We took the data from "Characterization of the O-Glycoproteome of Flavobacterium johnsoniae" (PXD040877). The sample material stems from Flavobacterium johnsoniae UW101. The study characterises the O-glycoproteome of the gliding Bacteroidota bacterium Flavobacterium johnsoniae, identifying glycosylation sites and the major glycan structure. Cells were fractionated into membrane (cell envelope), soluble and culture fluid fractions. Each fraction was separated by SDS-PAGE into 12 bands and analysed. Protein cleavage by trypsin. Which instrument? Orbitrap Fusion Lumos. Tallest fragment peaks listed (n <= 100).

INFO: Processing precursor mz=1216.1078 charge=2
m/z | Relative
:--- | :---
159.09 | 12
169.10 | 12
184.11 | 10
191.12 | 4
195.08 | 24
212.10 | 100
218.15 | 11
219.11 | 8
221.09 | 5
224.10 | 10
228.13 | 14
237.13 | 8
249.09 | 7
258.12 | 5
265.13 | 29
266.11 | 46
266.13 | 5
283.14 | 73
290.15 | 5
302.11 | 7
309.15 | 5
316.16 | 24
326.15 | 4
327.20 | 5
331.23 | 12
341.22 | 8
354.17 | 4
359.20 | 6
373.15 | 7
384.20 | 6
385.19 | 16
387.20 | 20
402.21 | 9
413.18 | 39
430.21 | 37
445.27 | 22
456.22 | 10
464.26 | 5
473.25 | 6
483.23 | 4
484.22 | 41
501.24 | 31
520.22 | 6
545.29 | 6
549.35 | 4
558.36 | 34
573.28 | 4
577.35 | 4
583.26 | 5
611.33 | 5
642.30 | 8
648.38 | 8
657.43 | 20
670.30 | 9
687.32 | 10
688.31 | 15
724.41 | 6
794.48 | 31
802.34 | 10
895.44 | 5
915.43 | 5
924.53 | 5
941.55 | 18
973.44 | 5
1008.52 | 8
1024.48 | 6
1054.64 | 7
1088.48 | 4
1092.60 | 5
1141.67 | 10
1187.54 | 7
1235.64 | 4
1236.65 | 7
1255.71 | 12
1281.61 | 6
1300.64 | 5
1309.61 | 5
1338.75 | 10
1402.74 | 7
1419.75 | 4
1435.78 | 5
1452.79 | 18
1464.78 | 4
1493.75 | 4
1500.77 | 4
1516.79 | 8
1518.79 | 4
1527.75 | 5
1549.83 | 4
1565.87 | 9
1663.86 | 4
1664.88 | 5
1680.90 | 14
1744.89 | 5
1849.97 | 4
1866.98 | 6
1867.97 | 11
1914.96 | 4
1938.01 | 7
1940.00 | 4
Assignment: NPAFAWDLNM(ox)NSLFHVLNLAK
Probability: 0.99
Modifications: oxidation on M10
Elemental formula: C112H167N29O30S
Calculated monoisotopic mass: 2430.2154 Da
Matched intensity: 80%
Species: Flavobacterium johnsoniae
Order taken from the database: N1-P2, A20-K21
Labelled peaks: W immonium = 159.09 | PA internal = 169.10 | a2 = 184.11 | AF-CO internal = 191.12 | b2-NH3 = 195.08 | b2 = 212.10 | y2 = 218.15 | AF internal = 219.11 | LN internal = 228.13 | HV internal = 237.13 | AW internal = 258.12 | b3-H2O = 265.13 | b3-NH3 = 266.11 | b3 = 283.14 | AFA internal = 290.15 | WD internal = 302.11 | PAF internal = 316.16 | VLN internal = 327.20 | y3 = 331.23 | LNL internal = 341.22 | AWD internal = 373.15 | FHV internal = 384.20 | PAFA internal = 387.20 | a4 = 402.21 | b4-NH3 = 413.18 | b4 = 430.21 | y4 = 445.27 | HVLN internal = 464.26 | a5 = 473.25 | b5-H2O = 483.23 | b5-NH3 = 484.22 | b5 = 501.24 | FAWD internal = 520.22 | y5 = 558.36 | PAFAW internal = 573.28 | y6 = 657.43 | b6-NH3 = 670.30 | b6 = 687.32 | PAFAWD internal = 688.31 | y7 = 794.48 | b7 = 802.34 | b8 = 915.43 | y8-NH3 = 924.53 | y8 = 941.55 | y9 = 1054.64 | y10 = 1141.67 | y11 = 1255.71 | y12-CH4SO = 1338.75 | y12 = 1402.74 | y13-CH4SO = 1452.79 | y13 = 1516.79 | y14-CH4SO = 1565.87 | y15-CH4SO = 1680.90 | y15 = 1744.89 | y16-CH4SO = 1866.98 | y16-CH4SO isotope = 1867.97 | y17-CH4SO = 1938.01